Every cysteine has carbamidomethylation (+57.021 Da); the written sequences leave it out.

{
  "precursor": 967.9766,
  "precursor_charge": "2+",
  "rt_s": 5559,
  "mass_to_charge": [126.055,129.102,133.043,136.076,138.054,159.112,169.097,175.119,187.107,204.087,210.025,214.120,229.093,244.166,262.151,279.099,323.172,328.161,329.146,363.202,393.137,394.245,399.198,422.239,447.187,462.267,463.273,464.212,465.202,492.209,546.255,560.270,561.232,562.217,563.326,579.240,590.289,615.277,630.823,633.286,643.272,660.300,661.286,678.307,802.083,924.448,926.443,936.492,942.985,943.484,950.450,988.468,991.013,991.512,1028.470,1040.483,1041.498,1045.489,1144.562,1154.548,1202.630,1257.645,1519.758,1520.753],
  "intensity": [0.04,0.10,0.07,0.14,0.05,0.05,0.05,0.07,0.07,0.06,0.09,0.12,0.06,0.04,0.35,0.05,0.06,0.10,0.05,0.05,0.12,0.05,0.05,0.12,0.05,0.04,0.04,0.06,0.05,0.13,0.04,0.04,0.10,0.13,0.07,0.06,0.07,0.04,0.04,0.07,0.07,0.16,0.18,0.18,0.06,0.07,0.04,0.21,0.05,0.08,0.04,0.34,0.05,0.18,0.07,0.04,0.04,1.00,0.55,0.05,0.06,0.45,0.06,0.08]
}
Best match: SVYDNVIVGPTAENVDSR - very high
Modifications: none; Molecular formula: C82H131N23O31; Theoretical neutral mass: 1933.9381 Da; Backbone bonds with an ion: 10 of 17; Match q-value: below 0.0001; Observed mass: 1933.939 Da; Order taken from the database: S1-V2, Y3-D4, P10-E13, N14-D16
Fragment annotation:
  136.076 immonium Y
  159.112 a2
  169.097 b2-H2O
  175.119 y1
  187.107 b2
  214.120 int(NV)
  262.151 y2
  279.099 int(YD)
  329.146 int(DNV)
  447.187 b4-H2O
  465.202 b4
  492.209 int(VYDN)
  561.232 b5-H2O
  562.217 b5-NH3
  579.240 b5
  590.289 y5
  660.300 b6-H2O
  661.286 b6-NH3
  678.307 b6
  988.468 y9
  1028.470 y10-NH3
  1045.489 y10
  1144.562 y11
  1257.645 y12

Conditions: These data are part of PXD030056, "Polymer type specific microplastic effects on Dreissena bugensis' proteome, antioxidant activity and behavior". Source organism: Dreissena rostriformis bugensis. Experimental condition: material: digestive gland. Proteolysis was carried out with trypsin. The instrument was Q Exactive HF-X.